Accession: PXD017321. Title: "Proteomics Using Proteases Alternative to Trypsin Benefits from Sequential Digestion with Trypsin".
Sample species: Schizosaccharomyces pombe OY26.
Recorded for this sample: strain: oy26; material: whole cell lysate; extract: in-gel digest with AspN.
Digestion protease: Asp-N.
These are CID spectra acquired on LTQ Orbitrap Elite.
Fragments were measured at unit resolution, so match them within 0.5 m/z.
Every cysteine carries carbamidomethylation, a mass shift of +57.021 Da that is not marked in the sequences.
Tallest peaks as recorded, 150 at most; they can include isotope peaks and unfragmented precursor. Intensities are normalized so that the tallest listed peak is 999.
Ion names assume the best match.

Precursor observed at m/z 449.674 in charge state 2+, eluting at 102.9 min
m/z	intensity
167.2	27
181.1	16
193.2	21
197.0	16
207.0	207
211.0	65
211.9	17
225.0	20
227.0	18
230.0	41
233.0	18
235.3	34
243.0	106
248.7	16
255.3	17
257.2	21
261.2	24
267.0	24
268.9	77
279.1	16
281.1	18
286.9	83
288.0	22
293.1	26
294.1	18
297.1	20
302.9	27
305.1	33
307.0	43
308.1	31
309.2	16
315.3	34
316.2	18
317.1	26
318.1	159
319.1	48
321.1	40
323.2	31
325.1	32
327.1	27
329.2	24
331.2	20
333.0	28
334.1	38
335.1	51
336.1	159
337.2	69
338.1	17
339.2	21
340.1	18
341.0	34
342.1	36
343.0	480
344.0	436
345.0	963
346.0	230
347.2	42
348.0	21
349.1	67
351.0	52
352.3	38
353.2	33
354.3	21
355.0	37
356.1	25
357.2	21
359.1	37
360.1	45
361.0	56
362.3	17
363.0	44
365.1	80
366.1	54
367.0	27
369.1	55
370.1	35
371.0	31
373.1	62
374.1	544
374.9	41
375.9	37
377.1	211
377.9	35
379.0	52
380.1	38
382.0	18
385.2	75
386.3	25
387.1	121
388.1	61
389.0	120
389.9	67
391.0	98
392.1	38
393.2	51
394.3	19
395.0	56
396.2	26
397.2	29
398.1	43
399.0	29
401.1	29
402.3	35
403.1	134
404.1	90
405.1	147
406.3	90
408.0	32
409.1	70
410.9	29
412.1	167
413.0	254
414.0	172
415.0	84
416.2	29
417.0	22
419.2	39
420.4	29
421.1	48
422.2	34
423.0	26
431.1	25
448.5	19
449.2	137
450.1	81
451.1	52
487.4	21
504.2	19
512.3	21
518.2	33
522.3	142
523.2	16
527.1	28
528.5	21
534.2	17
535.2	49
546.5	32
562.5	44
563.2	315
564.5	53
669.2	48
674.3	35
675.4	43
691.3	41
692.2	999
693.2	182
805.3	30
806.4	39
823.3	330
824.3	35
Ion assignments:
y2: 207.0
y3: 336.1
y5: 669.2
b2: 230.0
b3: 377.1
b4: 563.2
b5: 692.2
b6: 823.3
y3-H2O: 318.1
b3-H2O: 359.1
b3-NH3: 360.1
b6-H2O: 805.3
a3: 349.1
b3 isotope: 377.9
b5 isotope: 693.2
b6 isotope: 824.3
Peptide: DNFWEMG
Posterior probability: 0.99
Mods: none
Molecular formula: C40H51N9O13S
Calculated mass: 897.3327 Da
Explained intensity: 25%
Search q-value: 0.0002
Protein: Alanine--tRNA ligase (ala1, O13914)
Protein positions: 178-184
Taxon: Schizosaccharomyces pombe
Observed mass: 897.333 Da
Residues whose order the peaks leave open: D1-N2